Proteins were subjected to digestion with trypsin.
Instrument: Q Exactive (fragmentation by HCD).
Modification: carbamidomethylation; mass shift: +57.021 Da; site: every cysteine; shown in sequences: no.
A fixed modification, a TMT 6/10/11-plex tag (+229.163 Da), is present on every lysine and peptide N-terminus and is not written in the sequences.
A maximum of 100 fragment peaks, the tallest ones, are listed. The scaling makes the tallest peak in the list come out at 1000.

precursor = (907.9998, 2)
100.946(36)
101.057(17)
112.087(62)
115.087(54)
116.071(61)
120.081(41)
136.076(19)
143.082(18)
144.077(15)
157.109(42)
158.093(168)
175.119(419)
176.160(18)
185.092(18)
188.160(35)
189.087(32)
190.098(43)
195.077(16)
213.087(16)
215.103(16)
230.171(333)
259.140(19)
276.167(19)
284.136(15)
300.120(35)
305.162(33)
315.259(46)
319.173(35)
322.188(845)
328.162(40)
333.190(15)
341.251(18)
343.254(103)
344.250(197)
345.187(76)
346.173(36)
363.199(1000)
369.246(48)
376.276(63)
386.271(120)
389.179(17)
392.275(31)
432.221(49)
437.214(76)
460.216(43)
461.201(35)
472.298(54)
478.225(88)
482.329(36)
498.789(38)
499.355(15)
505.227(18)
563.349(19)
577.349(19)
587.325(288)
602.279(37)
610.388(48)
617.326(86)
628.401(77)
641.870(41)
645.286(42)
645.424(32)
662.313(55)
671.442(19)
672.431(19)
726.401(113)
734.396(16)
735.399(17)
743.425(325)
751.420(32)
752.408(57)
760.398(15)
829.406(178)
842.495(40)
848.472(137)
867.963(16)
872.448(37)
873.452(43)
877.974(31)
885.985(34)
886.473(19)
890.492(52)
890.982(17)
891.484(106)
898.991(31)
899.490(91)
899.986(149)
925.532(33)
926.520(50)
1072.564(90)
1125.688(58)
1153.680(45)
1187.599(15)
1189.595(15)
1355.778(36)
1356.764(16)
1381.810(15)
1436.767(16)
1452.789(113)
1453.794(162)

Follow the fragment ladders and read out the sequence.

The precursor m/z of 907.9998 at charge 2+ translates to a neutral mass of 1813.985 Da.

The y ions, taken from the C-terminus, build up from water plus a proton (19.018):
y1 175.119: +156.101 = R
y2 276.167: +101.048 = T
y3 363.199: +87.032 = S
y4 478.225: +115.026 = D
y6 662.313: +184.088 = possibly P + S (order not shown)
y8 872.448: +210.135 = possibly L/I + P (order not shown)
y10 1072.564: +200.116 = possibly L/I + S, or T + V (order not shown)
y11 1187.599: +115.035 = D
Taking the last y ion from MH+ leaves 627.39 = an open gap

With a proton (1.007) as the starting point, the b ladder from the N-terminus reads:
b1 386.271: +385.264 = R with the terminal +229.16
b2 499.355: +113.084 = L/I
b3 628.401: +129.046 = E
b4 743.425: +115.024 = D
b5 842.495: +99.070 = V
b ion 1153.680: +311.185 = an open gap
b ion 1452.789: +299.109 = an open gap
From the last b ion to the whole peptide (MH+ - H2O): 344.19 = an open gap

The complement of y 872.448 lies 101.06 from b 842.495: T

Putting the steps together: RLEDVT(210.135 Da)(184.088 Da)DSTR. This is not a full sequence. Mass does not tell L from I, so L stands for either.

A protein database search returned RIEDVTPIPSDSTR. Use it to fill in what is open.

PI accounts for the 210.135 gap (calc. 210.137).
PS accounts for the 184.088 gap (calc. 184.085).
Its calculated mass is 1813.974 Da, and the precursor gives 1813.985.

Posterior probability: 0.99
Ion assignments: 363.199: y3, 175.119: y1, 230.171: tag ion, 743.425: b4, 158.093: y1-NH3, 1453.794: b11 13C, 899.986: parent-NH3 2+ 13C, 386.271: b1, 726.401: b4-NH3, 1452.789: b11, 899.490: parent-NH3 2+, 1072.564: y10, 478.225: y4, 628.401: b3, 345.187: y3-H2O, 112.087: imm. R-NH3, 1125.688: a8, 662.313: y6, 926.520: b6-NH3, 610.388: b3-H2O, 1153.680: b8, 460.216: y4-H2O, 157.109: y1-H2O, 645.286: y6-NH3, 842.495: b5, 872.448: y8, 482.329: b2-NH3, 346.173: y3-NH3, 300.120: internal PSD, 461.201: y4-NH3, 925.532: b6-H2O, 189.087: internal ST, 898.991: parent-H2O 2+, 259.140: y2-NH3, 577.349: b8 2+, 276.167: y2, 185.092: internal PS, 215.103: internal DV, 499.355: b2, 1187.599: y11